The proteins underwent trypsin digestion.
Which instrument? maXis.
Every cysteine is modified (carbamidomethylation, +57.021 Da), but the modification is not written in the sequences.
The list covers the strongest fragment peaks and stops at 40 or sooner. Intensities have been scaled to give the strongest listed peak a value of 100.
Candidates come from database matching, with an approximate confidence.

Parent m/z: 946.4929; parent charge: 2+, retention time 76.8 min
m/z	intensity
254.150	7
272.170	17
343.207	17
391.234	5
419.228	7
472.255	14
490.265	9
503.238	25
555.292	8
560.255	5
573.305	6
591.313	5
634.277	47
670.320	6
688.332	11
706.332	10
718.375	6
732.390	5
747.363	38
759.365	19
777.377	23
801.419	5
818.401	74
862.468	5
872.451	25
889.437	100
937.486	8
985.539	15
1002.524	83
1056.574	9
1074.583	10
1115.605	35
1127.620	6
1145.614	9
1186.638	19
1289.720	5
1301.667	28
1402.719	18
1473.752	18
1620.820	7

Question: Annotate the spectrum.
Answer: 254.15 -> b3-H2O | 272.17 -> y2 | 343.21 -> y3 | 391.23 -> a4 | 419.23 -> b4 | 472.26 -> b5-H2O | 490.27 -> b5 | 503.24 -> y4 | 573.31 -> b6-H2O | 591.31 -> b6 | 634.28 -> y5 | 688.33 -> b7-H2O | 706.33 -> b7 | 747.36 -> y6 | 759.37 -> b8-H2O | 777.38 -> b8 | 818.40 -> y7 | 872.45 -> b9-H2O | 889.44 -> y8 | 937.49 -> precursor-H2O 2+ | 985.54 -> b10-H2O | 1002.52 -> y9 | 1056.57 -> b11-H2O | 1074.58 -> b11 | 1115.61 -> y10 | 1145.61 -> b12 | 1186.64 -> y11 | 1301.67 -> y12 | 1402.72 -> y13 | 1473.75 -> y14 | 1620.82 -> b16

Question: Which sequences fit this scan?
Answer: ATVFATDAILAALMCAPR
Match confidence: 99%
Close rivals: -

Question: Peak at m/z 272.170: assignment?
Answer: The signal at m/z 272.170 is annotated y2: the last 2 residues (PR), charge 1+.

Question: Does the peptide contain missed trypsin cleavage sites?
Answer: Zero.